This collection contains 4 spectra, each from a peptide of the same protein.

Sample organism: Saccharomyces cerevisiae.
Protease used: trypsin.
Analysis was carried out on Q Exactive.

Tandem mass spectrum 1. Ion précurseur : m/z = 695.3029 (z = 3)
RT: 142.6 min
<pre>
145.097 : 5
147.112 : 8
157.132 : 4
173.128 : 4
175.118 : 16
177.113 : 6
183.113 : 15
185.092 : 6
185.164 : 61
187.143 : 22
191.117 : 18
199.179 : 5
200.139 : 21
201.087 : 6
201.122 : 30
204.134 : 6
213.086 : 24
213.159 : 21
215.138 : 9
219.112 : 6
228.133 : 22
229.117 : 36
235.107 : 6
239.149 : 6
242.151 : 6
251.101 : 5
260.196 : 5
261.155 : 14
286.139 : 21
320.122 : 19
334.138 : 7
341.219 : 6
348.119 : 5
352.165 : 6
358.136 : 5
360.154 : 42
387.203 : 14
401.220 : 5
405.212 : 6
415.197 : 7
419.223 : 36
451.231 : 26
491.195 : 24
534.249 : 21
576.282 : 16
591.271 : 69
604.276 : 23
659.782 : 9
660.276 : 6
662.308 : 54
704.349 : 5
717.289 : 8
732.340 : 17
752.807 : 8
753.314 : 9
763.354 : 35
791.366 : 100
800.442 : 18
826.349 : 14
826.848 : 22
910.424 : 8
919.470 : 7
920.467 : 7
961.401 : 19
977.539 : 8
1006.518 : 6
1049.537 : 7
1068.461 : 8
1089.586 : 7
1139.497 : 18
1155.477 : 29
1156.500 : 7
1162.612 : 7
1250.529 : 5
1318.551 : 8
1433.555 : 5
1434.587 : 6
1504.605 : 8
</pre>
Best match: IDGFFADYSC[Methylthio]KPQDFER - 0.99
Assignments:
791.366 → y6
229.117 → b2
201.122 → a2
1155.477 → y9
451.231 → y3
826.848 → y13 2+ isotope
286.139 → b3
320.122 → int(DGF)
175.118 → y1
826.349 → y13 2+
659.782 → y10 2+
753.314 → y12 2+ isotope
1068.461 → y8
1318.551 → y10
1504.605 → y12
717.289 → y11 2+
752.807 → y12 2+
415.197 → b4-H2O
919.470 → y7
920.467 → y7 isotope
334.138 → int(FAD)
352.165 → int(GFF)
1433.555 → y11

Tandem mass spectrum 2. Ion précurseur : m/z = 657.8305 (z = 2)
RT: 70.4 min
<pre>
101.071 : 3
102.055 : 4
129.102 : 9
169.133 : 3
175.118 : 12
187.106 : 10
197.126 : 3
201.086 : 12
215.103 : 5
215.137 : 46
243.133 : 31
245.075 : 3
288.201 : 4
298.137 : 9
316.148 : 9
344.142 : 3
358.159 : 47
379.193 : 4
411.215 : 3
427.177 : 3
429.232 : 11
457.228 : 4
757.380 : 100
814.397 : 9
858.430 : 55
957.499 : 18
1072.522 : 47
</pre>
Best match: LEDVTPNEELR - 0.99
Assignments:
757.380 → y6
858.430 → y7
358.159 → b3
1072.522 → y9
215.137 → a2
243.133 → b2
957.499 → y8
175.118 → y1
429.232 → a4
187.106 → int(DV-CO)
316.148 → int(DVT)
298.137 → int(DVT-H2O)
215.103 → int(DV)
102.055 → imm. E
457.228 → b4
288.201 → y2
379.193 → y6 2+
344.142 → int(EDV)
245.075 → int(ED)

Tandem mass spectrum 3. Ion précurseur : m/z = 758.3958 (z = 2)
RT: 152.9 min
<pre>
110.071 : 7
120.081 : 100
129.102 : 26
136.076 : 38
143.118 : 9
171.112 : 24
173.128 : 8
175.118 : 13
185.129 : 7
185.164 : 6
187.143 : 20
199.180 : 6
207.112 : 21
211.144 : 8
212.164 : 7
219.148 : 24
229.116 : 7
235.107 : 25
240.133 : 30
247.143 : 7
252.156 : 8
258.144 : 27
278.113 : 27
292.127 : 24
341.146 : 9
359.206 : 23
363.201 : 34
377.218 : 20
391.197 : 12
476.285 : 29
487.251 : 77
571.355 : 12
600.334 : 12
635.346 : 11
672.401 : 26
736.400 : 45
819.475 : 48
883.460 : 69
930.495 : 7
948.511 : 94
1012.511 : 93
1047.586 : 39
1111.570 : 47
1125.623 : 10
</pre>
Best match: LGSFVEFTTM[Oxidation]VLR - 0.99
Assignments:
120.081 → imm. F
948.511 → y8-CH4SO
1012.511 → y8
883.460 → y7
819.475 → y7-CH4SO
1111.570 → y9
736.400 → y6
1047.586 → y9-CH4SO
240.133 → b3-H2O
258.144 → b3
672.401 → y6-CH4SO
292.127 → int(GSF)
171.112 → b2
175.118 → y1
391.197 → int(GSFV)
571.355 → y5-CH4SO
635.346 → y5
143.118 → a2

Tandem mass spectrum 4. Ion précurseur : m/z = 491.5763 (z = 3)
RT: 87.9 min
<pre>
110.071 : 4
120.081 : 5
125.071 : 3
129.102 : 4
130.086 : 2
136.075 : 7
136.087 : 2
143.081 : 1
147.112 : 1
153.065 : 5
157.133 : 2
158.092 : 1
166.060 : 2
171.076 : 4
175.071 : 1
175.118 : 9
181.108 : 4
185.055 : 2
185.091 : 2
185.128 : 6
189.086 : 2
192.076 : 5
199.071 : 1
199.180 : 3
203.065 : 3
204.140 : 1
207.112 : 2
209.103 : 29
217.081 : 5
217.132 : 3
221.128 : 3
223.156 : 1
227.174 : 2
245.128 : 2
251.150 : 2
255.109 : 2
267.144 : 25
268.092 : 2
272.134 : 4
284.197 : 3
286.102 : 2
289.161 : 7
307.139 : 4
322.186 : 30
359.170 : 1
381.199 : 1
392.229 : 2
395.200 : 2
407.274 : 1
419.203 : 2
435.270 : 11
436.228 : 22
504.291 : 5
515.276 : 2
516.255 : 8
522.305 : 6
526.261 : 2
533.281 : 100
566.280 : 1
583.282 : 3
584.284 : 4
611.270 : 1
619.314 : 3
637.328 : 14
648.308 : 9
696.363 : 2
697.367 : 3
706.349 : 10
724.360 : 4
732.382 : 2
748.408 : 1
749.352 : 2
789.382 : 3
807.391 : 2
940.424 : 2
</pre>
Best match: AHLLSDSTDPFNR - 0.99
Assignments:
533.281 → y4
322.186 → b3
209.103 → b2
267.144 → y4 2+
436.228 → y3
637.328 → b6
435.270 → b4
706.349 → b7-H2O
175.118 → y1
648.308 → y5
516.255 → y4-NH3
289.161 → y2
522.305 → b5
504.291 → b5-H2O
120.081 → imm. F
217.081 → int(TD)
272.134 → y2-NH3
110.071 → imm. H
171.076 → int(ST-H2O)
724.360 → b7
181.108 → a2
217.132 → int(PF-CO)
203.065 → int(SD)
199.180 → int(LL-CO)
619.314 → b6-H2O
185.055 → int(SD-H2O)
227.174 → int(LL)
245.128 → int(PF)
251.150 → int(HL)
749.352 → y6
189.086 → int(ST)
696.363 → a7
419.203 → y3-NH3
807.391 → b8-H2O
359.170 → int(PFN)
407.274 → a4
223.156 → int(HL-CO)
199.071 → int(TD-H2O)
158.092 → y1-NH3
175.071 → int(SD-CO)

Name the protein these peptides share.
E4 ubiquitin-protein ligase UFD2 (UFD2, P54860).

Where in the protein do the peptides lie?
IDGFFADYSCKPQDFER (197-213), LGSFVEFTTMVLR (555-567), AHLLSDSTDPFNR (914-926), LEDVTPNEELR (931-941).

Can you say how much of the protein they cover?
Sequence coverage: 54/961 residues, 6%.